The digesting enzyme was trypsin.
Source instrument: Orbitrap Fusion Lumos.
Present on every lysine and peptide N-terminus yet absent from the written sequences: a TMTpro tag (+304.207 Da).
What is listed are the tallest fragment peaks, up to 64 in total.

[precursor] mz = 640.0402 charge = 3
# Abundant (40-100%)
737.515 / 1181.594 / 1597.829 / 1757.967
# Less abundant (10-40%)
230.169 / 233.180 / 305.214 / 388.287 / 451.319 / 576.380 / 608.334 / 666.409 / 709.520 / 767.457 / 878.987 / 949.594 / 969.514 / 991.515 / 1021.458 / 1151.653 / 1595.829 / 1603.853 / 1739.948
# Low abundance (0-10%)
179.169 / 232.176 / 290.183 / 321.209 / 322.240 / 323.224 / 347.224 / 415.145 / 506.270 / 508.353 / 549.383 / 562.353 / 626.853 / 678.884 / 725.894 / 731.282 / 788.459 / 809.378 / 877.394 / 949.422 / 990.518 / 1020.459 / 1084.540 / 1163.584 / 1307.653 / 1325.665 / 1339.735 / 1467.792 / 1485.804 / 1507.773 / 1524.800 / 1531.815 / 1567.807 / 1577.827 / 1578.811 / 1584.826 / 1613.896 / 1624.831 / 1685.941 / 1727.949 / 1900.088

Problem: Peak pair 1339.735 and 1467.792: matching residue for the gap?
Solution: The difference is 128.057, which corresponds to glutamine (Q), residue mass 128.059.

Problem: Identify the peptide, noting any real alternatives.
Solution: KPDSDTSQK
How sure: 0.99
Lower-ranked matches: none found

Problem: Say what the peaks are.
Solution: whole tag 305.214; internal PDSD 415.145; y(1) 451.319; y(2)-NH3 562.353; b(6)++ 626.853; y(3) 666.409; a(1) 709.520; b(1) 737.515; y(4) 767.457; b(3) 949.594; y(6) 969.514; y(7) 1084.540; b(5) 1151.653; y(8)-H2O 1163.584; y(8) 1181.594; b(7) 1339.735; b(8) 1467.792

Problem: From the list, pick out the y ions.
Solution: y1, y3, y4, y6, y7 and y8.

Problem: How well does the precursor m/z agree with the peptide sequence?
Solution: Using the theoretical m/z of 640.0402, one obtains an error of -0.1 ppm.